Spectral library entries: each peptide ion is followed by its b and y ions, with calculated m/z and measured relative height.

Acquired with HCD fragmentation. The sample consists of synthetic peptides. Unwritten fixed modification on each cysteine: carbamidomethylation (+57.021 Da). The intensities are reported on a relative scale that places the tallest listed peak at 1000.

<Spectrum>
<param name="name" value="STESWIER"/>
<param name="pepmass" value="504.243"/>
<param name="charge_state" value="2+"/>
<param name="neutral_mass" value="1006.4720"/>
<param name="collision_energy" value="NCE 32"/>
<peak_mz>175.1190 189.0870 304.1616 318.1296 345.6821 405.1616 417.2456 460.7273 603.3250 690.3569 819.3995 920.4472</peak_mz>
<rel_int>240 390 260 50 10 30 360 10 370 1000 980 30</rel_int>
<annotation>"y1" "b2" "y2" "b3" "y5^2+" "b4" "y3" "y7^2+" "y4" "y5" "y6" "y7"</annotation>
</Spectrum>

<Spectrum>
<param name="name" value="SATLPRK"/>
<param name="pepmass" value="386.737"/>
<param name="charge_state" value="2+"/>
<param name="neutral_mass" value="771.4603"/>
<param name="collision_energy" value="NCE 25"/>
<peak_mz>147.1128 159.0764 260.1241 307.7029 313.6847 343.2214 400.2667 513.3508 614.3984 626.3621 685.4355</peak_mz>
<rel_int>70 370 210 330 20 210 860 340 1000 30 50</rel_int>
<annotation>"y1" "b2" "b3" "y5^2+" "b6^2+" "y6^2+" "y3" "y4" "y5" "b6" "y6"</annotation>
</Spectrum>

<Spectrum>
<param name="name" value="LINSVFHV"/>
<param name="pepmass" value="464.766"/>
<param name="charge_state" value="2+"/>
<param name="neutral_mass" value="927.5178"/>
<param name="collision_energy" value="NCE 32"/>
<peak_mz>118.0863 227.1754 255.1452 341.2183 402.2136 501.2820 588.3140 702.3569 811.4461 815.4410</peak_mz>
<rel_int>110 360 1000 60 510 80 250 820 20 300</rel_int>
<annotation>"y1" "b2" "y2" "b3" "y3" "y4" "y5" "y6" "b7" "y7"</annotation>
</Spectrum>

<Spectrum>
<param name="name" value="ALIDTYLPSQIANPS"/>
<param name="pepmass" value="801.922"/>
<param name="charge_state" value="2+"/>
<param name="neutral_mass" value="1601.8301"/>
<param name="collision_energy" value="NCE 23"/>
<peak_mz>185.1284 203.1026 298.2125 317.1456 388.1827 413.2395 501.2667 514.2871 629.3253 677.3505 716.3574 790.4345 813.4101 887.4873 926.4942 974.5193 1089.5575 1102.5779 1190.6052 1215.6620 1286.6991 1305.6321 1400.7421</peak_mz>
<rel_int>60 1000 30 150 20 40 30 70 10 370 10 400 810 30 140 10 30 60 20 70 80 10 180</rel_int>
<annotation>"b2" "y2" "b3" "y3" "y4" "b4" "y5" "b5" "y6" "b6" "y7" "b7" "y8" "b8" "y9" "b9" "y10" "b10" "y11" "b11" "b12" "y12" "b13"</annotation>
</Spectrum>

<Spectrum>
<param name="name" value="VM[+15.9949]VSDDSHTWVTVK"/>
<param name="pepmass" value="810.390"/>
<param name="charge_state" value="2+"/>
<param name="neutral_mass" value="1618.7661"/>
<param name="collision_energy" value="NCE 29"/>
<peak_mz>147.1128 246.1812 247.1111 346.1795 347.2289 433.2115 446.2973 479.2613 536.7747 548.2385 587.7453 594.2882 632.3766 637.2795 637.8042 663.2654 687.3384 733.4243 737.3376 760.8561 870.4832 887.3564 957.5153 988.4041 1072.5422 1174.4834 1187.5691 1273.5518 1274.6012 1373.6696 1473.6678</peak_mz>
<rel_int>240 170 1000 200 340 40 130 20 20 20 50 30 160 30 190 30 320 160 20 270 100 50 150 60 120 50 190 110 530 470 20</rel_int>
<annotation>"y1" "y2" "b2" "b3" "y3" "b4" "y4" "y8^2+" "y9^2+" "b5" "b10^2+" "y10^2+" "y5" "b11^2+" "y11^2+" "b6" "y12^2+" "y6" "b13^2+" "y13^2+" "y7" "b8" "y8" "b9" "y9" "b10" "y10" "b11" "y11" "y12" "b13"</annotation>
</Spectrum>

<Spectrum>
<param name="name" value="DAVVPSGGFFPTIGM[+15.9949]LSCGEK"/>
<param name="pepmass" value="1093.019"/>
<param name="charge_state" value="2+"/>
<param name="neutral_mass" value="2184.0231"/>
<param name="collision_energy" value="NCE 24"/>
<peak_mz>147.1128 187.0713 286.1397 333.1768 385.2082 482.2609 493.2075 580.2396 693.3236 830.4043 897.3805 900.9184 950.4526 977.4727 1010.4645 1035.5054 1208.5649 1288.6572 1355.6334 1502.7018 1559.7233 1616.7448 1800.8295 1899.8979</peak_mz>
<rel_int>11 69 759 23 230 46 11 34 23 57 138 1000 195 92 23 46 276 23 80 23 23 11 310 11</rel_int>
<annotation>"y1" "b2" "b3" "y3" "b4" "b5" "y4" "y5" "y6" "b9" "y8" "y17^2+" "y18^2+" "b10" "y9" "y20^2+" "y11" "b13" "y12" "y13" "y14" "y15" "y17" "y18"</annotation>
</Spectrum>

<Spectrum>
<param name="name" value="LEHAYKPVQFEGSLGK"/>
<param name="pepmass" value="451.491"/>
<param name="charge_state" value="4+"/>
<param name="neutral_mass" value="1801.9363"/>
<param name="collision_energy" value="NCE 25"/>
<peak_mz>147.1128 159.1128 202.6288 204.1343 231.1396 243.1339 317.2183 356.1942 369.1951 371.6978 380.1928 404.2504 405.2170 420.2242 433.2243 448.2312 451.2299 461.2718 469.7584 520.9438 533.7877 552.9509 563.9580 590.3144 595.3324 607.3218 614.2933 671.8431 700.3539 712.3826 737.3828 742.3882 743.8699 1066.5680</peak_mz>
<rel_int>60 30 50 330 40 30 220 130 40 20 160 140 30 20 30 30 210 1000 100 30 410 10 70 250 10 410 100 40 60 20 170 30 30 10</rel_int>
<annotation>"y1" "y3^2+" "y4^2+" "y2" "y5^2+" "b2" "y3" "b9^3+" "y7^2+" "b6^2+" "b3" "y4" "b10^3+" "b7^2+" "y8^2+" "b11^3+" "b4" "y5" "b8^2+" "y14^3+" "b9^2+" "b15^3+" "y15^3+" "y6" "y11^2+" "b10^2+" "b5" "b11^2+" "b12^2+" "y13^2+" "y7" "b6" "b13^2+" "b9"</annotation>
</Spectrum>

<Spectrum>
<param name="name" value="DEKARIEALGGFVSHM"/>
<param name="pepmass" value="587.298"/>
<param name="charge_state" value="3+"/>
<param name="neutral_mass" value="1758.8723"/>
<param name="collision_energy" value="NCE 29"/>
<peak_mz>150.0583 245.0768 287.1172 300.6586 310.6467 339.1574 357.2007 367.6682 374.1493 421.7220 424.2102 457.2405 473.2177 513.7825 542.2933 570.8040 620.2861 644.3383 658.8427 677.3076 693.8724 694.3612 734.3290 737.3884 758.4086 805.9179 842.4366 847.4131 913.4738 918.4502 1026.5579 1140.6007</peak_mz>
<rel_int>270 180 350 70 60 40 30 30 320 190 80 300 210 480 150 110 110 190 80 220 160 550 1000 220 590 50 70 120 270 90 70 40</rel_int>
<annotation>"y1" "b2" "y2" "b5^2+" "y5^2+" "y6^2+" "b6^2+" "y7^2+" "y3" "b7^2+" "y8^2+" "b8^2+" "y4" "b9^2+" "b10^2+" "b11^2+" "y5" "b12^2+" "y12^2+" "y6" "b13^2+" "y13^2+" "y7" "b14^2+" "y14^2+" "b15^2+" "b7" "y8" "b8" "y9" "b9" "b11"</annotation>
</Spectrum>

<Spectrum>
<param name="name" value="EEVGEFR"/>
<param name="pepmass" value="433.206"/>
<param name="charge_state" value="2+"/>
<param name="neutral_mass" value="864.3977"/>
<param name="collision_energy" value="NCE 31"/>
<peak_mz>175.1190 259.0925 304.1635 322.1874 451.2299 508.2514 607.3198 736.3624</peak_mz>
<rel_int>310 160 40 440 120 1000 440 70</rel_int>
<annotation>"y1" "b2" "y5^2+" "y2" "y3" "y4" "y5" "y6"</annotation>
</Spectrum>

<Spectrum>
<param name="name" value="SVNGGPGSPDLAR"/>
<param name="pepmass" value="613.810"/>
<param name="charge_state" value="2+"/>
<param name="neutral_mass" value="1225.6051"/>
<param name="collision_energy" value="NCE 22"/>
<peak_mz>175.1190 187.1077 246.1561 301.1506 358.1721 359.2401 406.7167 415.1936 435.2274 463.7382 512.2463 520.7596 569.2678 570.2938 571.3198 656.2998 658.3519 715.3734 812.4261 868.3795 869.4476 926.4690 1040.5120 1052.5007</peak_mz>
<rel_int>50 220 50 170 110 40 230 160 100 40 110 1000 20 30 590 100 110 60 910 10 230 310 220 10</rel_int>
<annotation>"y1" "b2" "y2" "b3" "b4" "y3" "y8^2+" "b5" "y9^2+" "y10^2+" "b6" "y11^2+" "b7" "y12^2+" "y5" "b8" "y6" "y7" "y8" "b10" "y9" "y10" "y11" "b12"</annotation>
</Spectrum>

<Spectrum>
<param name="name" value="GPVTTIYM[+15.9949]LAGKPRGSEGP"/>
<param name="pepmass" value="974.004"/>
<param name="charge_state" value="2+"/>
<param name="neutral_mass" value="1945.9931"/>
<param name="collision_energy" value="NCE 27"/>
<peak_mz>569.3293 699.3420 796.9087 827.4370 847.4326 884.4584 887.9614 916.4722 955.4955 992.5121 1063.5492 1068.5796 1215.6150 1248.6656 1378.6783 1491.7625</peak_mz>
<rel_int>100 1000 100 100 400 700 300 200 500 100 100 300 200 200 500 100</rel_int>
<annotation>"b6" "y7" "y15^2+" "y8" "y16^2+" "y9" "b17^2+" "b18^2+" "y10" "b9" "b10" "y11" "y12" "b12" "y13" "y14"</annotation>
</Spectrum>

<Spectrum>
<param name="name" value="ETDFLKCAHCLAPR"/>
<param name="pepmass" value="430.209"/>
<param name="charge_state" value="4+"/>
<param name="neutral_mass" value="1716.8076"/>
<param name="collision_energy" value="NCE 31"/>
<peak_mz>136.5895 175.1190 272.1717 308.6654 343.2088 371.5199 377.1949 409.2146 412.7134 456.2929 458.2374 492.7288 496.5797 530.2623 551.7529 556.7762 613.3182 616.3235 686.8525 744.3660 753.3824 824.4196 984.4502</peak_mz>
<rel_int>20 270 680 110 460 140 290 310 90 450 530 780 780 230 20 1000 500 670 110 30 150 120 120</rel_int>
<annotation>"y2^2+" "y1" "y2" "y5^2+" "y3" "y9^3+" "y6^2+" "y10^3+" "y7^2+" "y4" "y11^3+" "y8^2+" "y12^3+" "y13^3+" "b9^2+" "y9^2+" "y10^2+" "y5" "y11^2+" "y12^2+" "y6" "y7" "y8"</annotation>
</Spectrum>

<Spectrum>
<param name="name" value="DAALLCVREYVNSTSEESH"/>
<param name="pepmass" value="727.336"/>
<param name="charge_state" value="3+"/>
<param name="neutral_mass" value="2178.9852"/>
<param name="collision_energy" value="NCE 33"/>
<peak_mz>156.0768 187.0713 243.1088 258.1085 371.1925 372.1514 484.2766 501.1940 588.2260 689.2737 719.3157 768.8499 776.3057 848.8652 890.3486 905.4072 961.9493 989.4171 997.4678 1028.5193 1191.5826</peak_mz>
<rel_int>1000 600 340 810 220 100 40 50 130 70 50 70 80 210 110 310 120 20 80 50 30</rel_int>
<annotation>"y1" "b2" "y2" "b3" "b4" "y3" "b5" "y4" "y5" "y6" "y12^2+" "y13^2+" "y7" "y14^2+" "y8" "y15^2+" "y16^2+" "y9" "y17^2+" "b9" "b10"</annotation>
</Spectrum>

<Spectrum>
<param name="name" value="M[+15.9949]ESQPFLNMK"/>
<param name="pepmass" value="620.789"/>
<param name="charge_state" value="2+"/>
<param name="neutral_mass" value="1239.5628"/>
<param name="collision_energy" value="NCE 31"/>
<peak_mz>147.1128 277.0853 278.1533 364.1173 375.2044 392.1962 492.1759 505.2803 652.3487 749.4014 877.4600 964.4921 1093.5347</peak_mz>
<rel_int>220 380 130 160 80 240 70 150 80 1000 20 310 60</rel_int>
<annotation>"y1" "b2" "y2" "b3" "y6^2+" "y3" "b4" "y4" "y5" "y6" "y7" "y8" "y9"</annotation>
</Spectrum>